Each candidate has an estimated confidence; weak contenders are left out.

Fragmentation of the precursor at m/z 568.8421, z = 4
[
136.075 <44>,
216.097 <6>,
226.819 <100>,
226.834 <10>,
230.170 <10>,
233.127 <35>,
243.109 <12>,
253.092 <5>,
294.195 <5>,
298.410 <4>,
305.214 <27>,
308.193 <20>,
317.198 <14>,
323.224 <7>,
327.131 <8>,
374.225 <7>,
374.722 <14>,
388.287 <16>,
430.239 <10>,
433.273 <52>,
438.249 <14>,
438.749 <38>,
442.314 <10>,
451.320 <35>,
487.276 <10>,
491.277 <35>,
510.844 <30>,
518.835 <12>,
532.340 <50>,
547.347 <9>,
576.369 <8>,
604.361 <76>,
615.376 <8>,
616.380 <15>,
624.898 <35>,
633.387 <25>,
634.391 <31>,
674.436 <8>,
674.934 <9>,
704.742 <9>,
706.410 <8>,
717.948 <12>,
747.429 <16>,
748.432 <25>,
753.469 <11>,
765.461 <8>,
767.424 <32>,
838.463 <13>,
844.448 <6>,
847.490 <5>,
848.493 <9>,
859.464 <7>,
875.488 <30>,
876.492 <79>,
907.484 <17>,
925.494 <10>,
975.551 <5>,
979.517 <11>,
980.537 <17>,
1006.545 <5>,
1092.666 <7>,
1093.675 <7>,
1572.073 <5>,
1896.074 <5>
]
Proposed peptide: [TMTpro]-GELYASVIDHK[TMTpro]K[TMTpro] [0.80] / [TMTpro]-GEIYASVIDHK[TMTpro]K[TMTpro] [0.20]
I/L variants: identical fragment masses.
Observed mass: 2271.339 Da
Interpreted peaks (top candidate): 136.075 immonium Y; 305.214 cleaved tag; 442.314 y2^2; 451.320 y1; 491.277 b2; 510.844 y3^2; 576.369 a3; 604.361 b3; 616.380 y5-17^2; 624.898 y5^2; 674.436 y6^2; 674.934 y6^2 iso1; 717.948 y7^2; 753.469 y8^2; 767.424 b4; 838.463 b5; 907.484 b6-18; 925.494 b6; 1006.545 b7-18

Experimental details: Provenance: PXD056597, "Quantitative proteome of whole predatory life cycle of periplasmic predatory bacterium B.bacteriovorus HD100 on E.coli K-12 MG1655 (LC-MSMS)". Derived from Bdellovibrio bacteriovorus HD100. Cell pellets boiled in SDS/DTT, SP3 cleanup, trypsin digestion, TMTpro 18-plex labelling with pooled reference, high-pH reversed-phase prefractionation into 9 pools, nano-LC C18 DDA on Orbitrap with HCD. The sample: strain: HD100 and K-12 MG1655; material: cell pellet; genotype: wild type; medium: Ca/HEPES buffer. Protein cleavage by trypsin. Which instrument? Orbitrap Fusion Lumos.